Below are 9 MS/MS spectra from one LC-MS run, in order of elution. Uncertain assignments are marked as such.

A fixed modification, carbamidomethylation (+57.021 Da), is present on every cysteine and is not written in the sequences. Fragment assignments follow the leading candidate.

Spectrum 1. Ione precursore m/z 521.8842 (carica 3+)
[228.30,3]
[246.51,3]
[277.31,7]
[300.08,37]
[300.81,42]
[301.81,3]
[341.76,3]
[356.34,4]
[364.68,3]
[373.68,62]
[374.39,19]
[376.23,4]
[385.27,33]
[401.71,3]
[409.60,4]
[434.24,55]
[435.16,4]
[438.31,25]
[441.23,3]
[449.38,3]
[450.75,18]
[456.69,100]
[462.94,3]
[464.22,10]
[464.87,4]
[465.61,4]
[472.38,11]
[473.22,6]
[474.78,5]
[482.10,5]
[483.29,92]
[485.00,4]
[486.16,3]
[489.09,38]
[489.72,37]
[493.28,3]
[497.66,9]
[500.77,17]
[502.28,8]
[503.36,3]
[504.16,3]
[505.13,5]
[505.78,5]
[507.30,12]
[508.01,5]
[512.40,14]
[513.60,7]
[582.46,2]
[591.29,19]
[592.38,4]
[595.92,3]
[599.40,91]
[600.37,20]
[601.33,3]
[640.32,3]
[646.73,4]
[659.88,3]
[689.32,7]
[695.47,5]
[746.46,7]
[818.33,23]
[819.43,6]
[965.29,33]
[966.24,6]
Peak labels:
502.28: y4
599.40: y5
746.46: y6
373.68: y6++
438.31: y7++
689.32: b5
818.33: b6
965.29: b7
483.29: b7++
595.92: b9++
591.29: b5-H3PO4
434.24: b7-H3PO4++
489.09: prec-H3PO4+++
503.36: y4 iso1
592.38: b5-H3PO4 iso1
600.37: y5 iso1
819.43: b6 iso1
966.24: b7 iso1
Candidate sequences:
- RAS(ph)T(ph)IEM(ox)PQQAR, high, 99%
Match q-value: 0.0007

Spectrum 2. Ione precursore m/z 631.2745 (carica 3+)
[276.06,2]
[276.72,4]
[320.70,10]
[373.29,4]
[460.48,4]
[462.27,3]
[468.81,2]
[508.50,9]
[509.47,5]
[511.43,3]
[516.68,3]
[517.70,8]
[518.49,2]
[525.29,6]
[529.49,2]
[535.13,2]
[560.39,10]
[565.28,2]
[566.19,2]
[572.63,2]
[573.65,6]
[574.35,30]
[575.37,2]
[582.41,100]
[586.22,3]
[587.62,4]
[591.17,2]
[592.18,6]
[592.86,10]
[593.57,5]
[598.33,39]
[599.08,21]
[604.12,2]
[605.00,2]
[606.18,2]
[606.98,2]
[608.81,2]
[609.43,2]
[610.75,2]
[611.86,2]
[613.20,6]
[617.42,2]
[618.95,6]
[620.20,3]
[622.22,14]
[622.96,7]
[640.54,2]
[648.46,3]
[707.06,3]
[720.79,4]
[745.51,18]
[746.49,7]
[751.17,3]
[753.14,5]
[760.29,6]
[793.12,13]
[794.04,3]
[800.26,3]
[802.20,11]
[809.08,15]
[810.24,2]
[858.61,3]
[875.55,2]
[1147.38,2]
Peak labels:
276.06: y2
648.46: y6
745.51: y7
858.61: y8
517.70: b8++
1147.38: b9
574.35: b9++
622.96: b10++
809.08: b14++
591.17: b4-H2O
592.18: b4-NH3
508.50: b8-H2O++
525.29: b9-H3PO4++
746.49: y7 iso1
Candidate sequences:
- RRS(ph)ESS(ph)GNLPSVADTR, low, 40%
- RRS(ph)ES(ph)SGNLPSVADTR, very low, 35%
- RRSES(ph)S(ph)GNLPSVADTR, very low, 25%
Localization is not certain.

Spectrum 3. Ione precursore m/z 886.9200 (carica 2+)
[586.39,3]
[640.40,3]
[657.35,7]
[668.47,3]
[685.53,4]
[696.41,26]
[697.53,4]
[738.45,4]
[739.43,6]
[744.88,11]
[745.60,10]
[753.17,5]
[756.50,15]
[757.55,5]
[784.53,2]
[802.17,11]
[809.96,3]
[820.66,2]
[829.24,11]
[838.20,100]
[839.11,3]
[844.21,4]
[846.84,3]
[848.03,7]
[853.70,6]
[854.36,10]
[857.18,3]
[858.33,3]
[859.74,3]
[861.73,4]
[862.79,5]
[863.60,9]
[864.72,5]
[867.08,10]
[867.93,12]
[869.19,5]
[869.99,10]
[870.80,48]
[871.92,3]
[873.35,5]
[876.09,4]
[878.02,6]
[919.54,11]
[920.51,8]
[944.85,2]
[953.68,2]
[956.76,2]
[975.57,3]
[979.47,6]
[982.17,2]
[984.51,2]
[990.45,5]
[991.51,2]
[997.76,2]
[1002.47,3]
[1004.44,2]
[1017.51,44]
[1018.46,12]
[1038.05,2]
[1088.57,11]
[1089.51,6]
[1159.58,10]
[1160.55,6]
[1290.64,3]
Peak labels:
696.41: y6
863.60: y7
1017.51: y9
1088.57: y10
1159.58: y11
1290.64: y12
744.88: y14++
802.17: y15++
685.53: b7
756.50: b8
919.54: y9-H3PO4
668.47: b7-NH3
738.45: b8-H2O
739.43: b8-NH3
979.47: b11-H3PO4
586.39: a6
657.35: a7
838.20: prec-H3PO4++
697.53: y6 iso1
757.55: b8 iso1
864.72: y7 iso1
1018.46: y9 iso1
1089.51: y10 iso1
1160.55: y11 iso1
Candidate sequences:
- AVNPTMAAPGS(ph)PSLSHR, medium, 75%
- AVNPTMAAPGSPS(ph)LSHR, very low, 5%
- AVNPTMAAPGSPSLS(ph)HR, very low, 5%
Localization is not certain.

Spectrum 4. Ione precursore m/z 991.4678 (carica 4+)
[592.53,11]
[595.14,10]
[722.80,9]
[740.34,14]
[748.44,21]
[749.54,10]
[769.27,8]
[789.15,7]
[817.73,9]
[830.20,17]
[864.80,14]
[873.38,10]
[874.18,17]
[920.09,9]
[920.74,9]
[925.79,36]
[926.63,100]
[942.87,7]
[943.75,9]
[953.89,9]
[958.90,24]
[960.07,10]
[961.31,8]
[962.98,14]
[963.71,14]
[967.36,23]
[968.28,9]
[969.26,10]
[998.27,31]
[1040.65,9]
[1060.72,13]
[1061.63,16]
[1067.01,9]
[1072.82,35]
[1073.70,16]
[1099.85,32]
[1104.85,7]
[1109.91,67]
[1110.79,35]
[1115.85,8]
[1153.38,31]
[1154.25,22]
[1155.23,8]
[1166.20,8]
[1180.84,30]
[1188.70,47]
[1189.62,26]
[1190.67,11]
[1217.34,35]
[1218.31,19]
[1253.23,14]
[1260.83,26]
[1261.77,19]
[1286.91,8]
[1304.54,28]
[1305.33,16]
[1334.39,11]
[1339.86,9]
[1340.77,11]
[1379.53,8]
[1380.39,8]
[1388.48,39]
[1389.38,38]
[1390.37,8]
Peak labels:
592.53: y12++
789.15: y15++
1109.91: y22++
1153.38: y23++
769.27: y23+++
1217.34: y25++
1260.83: y26++
1304.54: y27++
1339.86: y28++
1388.48: y29++
1072.82: y33+++
1115.85: y34+++
748.44: b7
830.20: b17++
873.38: b18++
925.79: y29+++ or y18++
1188.70: y24++ or b11
967.36: prec-H3PO4++++
749.54: b7 iso1
Candidate sequences:
- KSSSTQEPSQQPASSGASPLSASEGPES(ph)PGSSRPSVAGLR, medium, 70%
- KSSSTQEPSQQPASSGASPLS(ph)ASEGPESPGSSRPSVAGLR, very low, 5%
- KSSSTQEPSQQPASSGASPLSAS(ph)EGPESPGSSRPSVAGLR, very low, 5%
Localization is not certain.

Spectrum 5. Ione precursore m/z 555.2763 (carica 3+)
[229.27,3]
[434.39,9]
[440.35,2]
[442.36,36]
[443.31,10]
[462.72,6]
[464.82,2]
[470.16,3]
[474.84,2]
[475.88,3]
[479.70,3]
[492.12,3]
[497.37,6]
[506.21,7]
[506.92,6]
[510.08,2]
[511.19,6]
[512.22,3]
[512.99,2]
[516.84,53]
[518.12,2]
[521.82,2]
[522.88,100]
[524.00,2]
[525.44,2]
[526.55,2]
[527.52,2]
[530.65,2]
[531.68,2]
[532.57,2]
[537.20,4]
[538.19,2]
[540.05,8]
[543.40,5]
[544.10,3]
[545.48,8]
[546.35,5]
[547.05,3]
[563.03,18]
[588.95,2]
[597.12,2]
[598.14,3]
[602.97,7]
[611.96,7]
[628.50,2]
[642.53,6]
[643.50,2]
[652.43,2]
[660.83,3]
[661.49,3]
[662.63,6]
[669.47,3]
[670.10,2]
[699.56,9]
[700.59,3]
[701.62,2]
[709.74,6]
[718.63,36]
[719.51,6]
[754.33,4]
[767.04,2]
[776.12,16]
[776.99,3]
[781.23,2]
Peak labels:
442.36: y4
642.53: y6
718.63: y13++
776.12: y14++
229.27: b2
628.50: b5
563.03: b11-H3PO4++
699.56: y7 or b6
522.88: prec-H3PO4+++
443.31: y4 iso1
643.50: y6 iso1
Candidate sequences:
- LDDQRAS(ph)VGSLPGLR, fairly high, 95%
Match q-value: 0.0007

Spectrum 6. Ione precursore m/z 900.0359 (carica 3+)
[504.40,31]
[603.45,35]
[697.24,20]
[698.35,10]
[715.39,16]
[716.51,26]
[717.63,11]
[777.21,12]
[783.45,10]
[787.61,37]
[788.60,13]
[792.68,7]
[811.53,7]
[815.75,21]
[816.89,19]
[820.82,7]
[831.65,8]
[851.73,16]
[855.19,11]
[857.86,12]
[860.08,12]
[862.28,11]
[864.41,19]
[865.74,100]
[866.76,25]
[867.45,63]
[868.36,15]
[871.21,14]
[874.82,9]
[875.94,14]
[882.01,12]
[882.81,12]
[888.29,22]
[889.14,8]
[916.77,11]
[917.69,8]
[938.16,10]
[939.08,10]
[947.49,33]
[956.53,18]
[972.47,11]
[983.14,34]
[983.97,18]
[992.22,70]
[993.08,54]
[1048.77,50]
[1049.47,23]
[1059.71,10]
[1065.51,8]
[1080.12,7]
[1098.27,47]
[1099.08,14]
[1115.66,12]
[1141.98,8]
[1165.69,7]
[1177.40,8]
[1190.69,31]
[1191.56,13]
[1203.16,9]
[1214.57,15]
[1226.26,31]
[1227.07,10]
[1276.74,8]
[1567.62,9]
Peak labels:
504.40: y5
603.45: y6
716.51: y7
787.61: y8
820.82: y16++
864.41: y17++
715.39: b6
972.47: b8
956.53: b17++
992.22: b18++
1048.77: b19++
1098.27: b20++
1190.69: b22++
1226.26: b23++
1115.66: y11-NH3
811.53: y16-H2O++
855.19: y17-H2O++
697.24: b6-H2O
947.49: b17-H2O++
983.14: b18-H2O++
1177.40: b23-H3PO4++
867.45: prec-H3PO4+++
698.35: b6-H2O iso1
717.63: y7 iso1
788.60: y8 iso1
Candidate sequences:
- M(ox)SDS(ph)PTPCSGSSFEDTEALVNAATK, very low, 35%
- M(ox)SDSPTPCSGSS(ph)FEDTEALVNAATK, very low, 20%
- M(ox)SDSPTPCSGS(ph)SFEDTEALVNAATK, very low, 15%
- M(ox)S(ph)DSPTPCSGSSFEDTEALVNAATK, very low, 10%
Localization is not certain.

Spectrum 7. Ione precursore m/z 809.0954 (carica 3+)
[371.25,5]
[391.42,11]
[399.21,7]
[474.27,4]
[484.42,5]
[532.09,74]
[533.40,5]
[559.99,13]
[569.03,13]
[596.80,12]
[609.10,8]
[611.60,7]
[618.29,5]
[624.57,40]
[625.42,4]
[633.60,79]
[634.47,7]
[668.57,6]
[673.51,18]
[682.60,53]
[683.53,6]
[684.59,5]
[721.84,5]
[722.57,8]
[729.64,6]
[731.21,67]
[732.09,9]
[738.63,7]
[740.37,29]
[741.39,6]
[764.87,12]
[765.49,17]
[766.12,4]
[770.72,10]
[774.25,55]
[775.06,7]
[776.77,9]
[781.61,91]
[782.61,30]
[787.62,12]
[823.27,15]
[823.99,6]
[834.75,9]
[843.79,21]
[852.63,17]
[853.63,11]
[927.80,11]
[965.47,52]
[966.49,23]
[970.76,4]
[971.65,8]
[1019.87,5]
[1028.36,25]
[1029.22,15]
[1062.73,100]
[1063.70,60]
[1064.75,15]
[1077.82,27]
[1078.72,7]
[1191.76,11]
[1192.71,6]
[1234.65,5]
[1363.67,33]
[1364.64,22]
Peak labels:
371.25: y3
484.42: y4
781.61: y7
852.63: y8
1062.73: y10
1191.76: y11
596.80: y11++
843.79: y16++
927.80: y18++
740.37: b6
965.47: b8
1234.65: b11
1363.67: b12
787.62: b14++
823.27: b15++
971.65: b18++
1028.36: b19++
1077.82: b20++
474.27: b4-H3PO4
533.40: b10-H3PO4++
569.03: b11-H3PO4++
633.60: b12-H3PO4++
738.63: b14-H3PO4++
774.25: b15-H3PO4++
391.42: y7++ or b3
532.09: b9++ or y10++
673.51: b12-H2O++ or y13-H2O++
682.60: y13++ or b12++
731.21: y14++ or b13++
776.77: prec-H3PO4+++
741.39: b6 iso1
782.61: y7 iso1
853.63: y8 iso1
966.49: b8 iso1
1063.70: y10 iso1
1192.71: y11 iso1
1364.64: b12 iso1
Candidate sequences:
- RFST(ph)PAPQPTAEPLAPTVLVPR, low, 45%
- RFS(ph)TPAPQPTAEPLAPTVLVPR, very low, 35%
- RFSTPAPQPT(ph)AEPLAPTVLVPR, very low, 20%
Localization is not certain.

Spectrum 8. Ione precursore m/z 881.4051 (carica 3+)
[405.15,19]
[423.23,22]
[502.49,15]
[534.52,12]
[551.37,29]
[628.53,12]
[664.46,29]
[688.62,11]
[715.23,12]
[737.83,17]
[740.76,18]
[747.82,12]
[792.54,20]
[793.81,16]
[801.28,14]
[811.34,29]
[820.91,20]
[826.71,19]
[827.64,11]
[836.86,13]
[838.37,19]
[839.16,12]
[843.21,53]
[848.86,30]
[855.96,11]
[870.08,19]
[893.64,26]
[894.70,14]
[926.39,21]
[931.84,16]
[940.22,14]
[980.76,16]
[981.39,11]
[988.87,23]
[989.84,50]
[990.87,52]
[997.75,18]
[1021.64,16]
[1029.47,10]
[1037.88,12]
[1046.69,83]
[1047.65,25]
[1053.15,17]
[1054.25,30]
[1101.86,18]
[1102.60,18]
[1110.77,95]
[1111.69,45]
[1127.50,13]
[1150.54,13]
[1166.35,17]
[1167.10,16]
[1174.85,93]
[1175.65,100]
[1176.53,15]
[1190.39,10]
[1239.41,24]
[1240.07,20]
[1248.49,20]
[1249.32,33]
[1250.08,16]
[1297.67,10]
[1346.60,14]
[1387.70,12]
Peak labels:
423.23: y3
551.37: y4
664.46: y5
792.54: y6
893.64: y7
1021.64: y8
1150.54: y9
1297.67: y10
715.23: y11++
811.34: b14++
989.84: b17++
1046.69: b18++
1110.77: b19++
1174.85: b20++
826.71: b15-H3PO4++
997.75: b18-H3PO4++
848.86: prec-H3PO4+++
894.70: y7 iso1
Candidate sequences:
- RIEGGSSNVFS(ph)MFEQTQIQEFK, low, 45%
- RIEGGSS(ph)NVFSMFEQTQIQEFK, very low, 25%
- RIEGGS(ph)SNVFSMFEQTQIQEFK, very low, 25%
Localization is not certain.

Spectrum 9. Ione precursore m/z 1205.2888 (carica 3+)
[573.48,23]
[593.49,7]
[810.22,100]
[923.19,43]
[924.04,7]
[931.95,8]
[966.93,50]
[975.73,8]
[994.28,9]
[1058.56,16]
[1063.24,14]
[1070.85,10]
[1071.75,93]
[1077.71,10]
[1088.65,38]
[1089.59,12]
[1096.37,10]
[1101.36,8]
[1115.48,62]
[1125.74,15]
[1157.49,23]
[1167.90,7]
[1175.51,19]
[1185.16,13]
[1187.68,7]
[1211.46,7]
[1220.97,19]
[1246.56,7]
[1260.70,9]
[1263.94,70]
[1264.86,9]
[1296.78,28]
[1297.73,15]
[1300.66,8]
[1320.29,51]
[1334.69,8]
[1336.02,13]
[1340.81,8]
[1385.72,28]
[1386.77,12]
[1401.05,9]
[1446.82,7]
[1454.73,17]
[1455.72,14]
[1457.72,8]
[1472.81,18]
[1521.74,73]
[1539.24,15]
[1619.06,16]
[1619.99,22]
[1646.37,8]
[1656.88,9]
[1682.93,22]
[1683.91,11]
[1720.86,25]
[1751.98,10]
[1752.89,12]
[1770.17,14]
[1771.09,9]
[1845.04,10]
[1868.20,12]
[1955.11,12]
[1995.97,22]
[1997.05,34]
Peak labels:
573.48: y5
1296.78: y12
1619.06: y16
810.22: y16++
1845.04: y18
923.19: y18++
966.93: y19++
1071.75: y21++
1115.48: y22++
1263.94: y25++
1320.29: y26++
975.73: b9
1088.65: b10
1175.51: b11
1385.72: b13
1472.81: b14
1682.93: b16
1770.17: b17
1995.97: b19
1401.05: b28++
1457.72: b29++
1720.86: b34++
1211.46: y24-H2O++
1077.71: b11-H3PO4
1157.49: b11-H2O
1454.73: b14-H2O
1751.98: b17-H2O
1521.74: y15 or b30++
1089.59: b10 iso1
1297.73: y12 iso1
1386.77: b13 iso1
1455.72: b14-H2O iso1
1683.91: b16 iso1
1771.09: b17 iso1
1997.05: b19 iso1
Candidate sequences:
- SPS(ph)PGELQVLSPLSPLSPEPPGAPVSQALQPTSLR, medium, 70%
- S(ph)PSPGELQVLSPLSPLSPEPPGAPVSQALQPTSLR, very low, 20%
Localization is not certain.

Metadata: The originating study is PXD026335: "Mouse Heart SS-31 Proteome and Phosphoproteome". The sample was prepared from Mus musculus. Sample conditions: material: heart; extract: phosphopeptide enrichment (Fe-IMAC); method: LTQ Orbitrap Velos, CID ion trap MS/MS. The sample was digested using trypsin. Frag. method: CID. Fragment masses are of low resolution, good to about 0.5 m/z.